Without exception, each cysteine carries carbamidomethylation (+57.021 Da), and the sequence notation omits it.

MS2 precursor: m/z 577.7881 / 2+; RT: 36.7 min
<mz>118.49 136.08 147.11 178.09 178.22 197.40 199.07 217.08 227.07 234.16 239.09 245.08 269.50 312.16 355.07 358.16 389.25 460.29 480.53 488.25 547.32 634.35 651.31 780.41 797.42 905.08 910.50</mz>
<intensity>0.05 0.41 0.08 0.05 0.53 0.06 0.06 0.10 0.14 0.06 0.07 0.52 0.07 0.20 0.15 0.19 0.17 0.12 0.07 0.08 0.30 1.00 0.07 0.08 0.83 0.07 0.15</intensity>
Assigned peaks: y(5) = 634.35; y(6) = 797.42; b(2) = 245.08; imm. Y = 136.08; y(4) = 547.32; b(3) = 358.16; y(2) = 389.25; y(7) = 910.50; b(2)-H2O = 227.07; y(3) = 460.29; a(2) = 217.08; SSAK(gg) internal = 488.25; y(1) = 147.11
Proposed peptide: EDIYSSAK(gg)K (strong) / EDIYSSAKK(gg) (very weak)
Localization is not certain.
Molecular formula: C49H79N13O19
Theoretical neutral mass: 1153.5615 Da
Intensity explained: 72%
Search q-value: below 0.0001
Protein match: Estradiol 17-beta-dehydrogenase 11 (HSD17B11, Q8NBQ5)
Residues the ladder does not order: E1-D2

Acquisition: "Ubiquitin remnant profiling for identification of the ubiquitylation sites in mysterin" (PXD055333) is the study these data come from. Sample: Homo sapiens. HEK293T lysates trypsin-digested; K-ε-GG ubiquitin remnant peptides enriched (PTMScan kit); EASY-nLC 1200 C18 120-min gradient; Orbitrap Fusion Lumos DDA, HCD 30%. Proteolysis was carried out with trypsin. Setup: Orbitrap Fusion Lumos, HCD.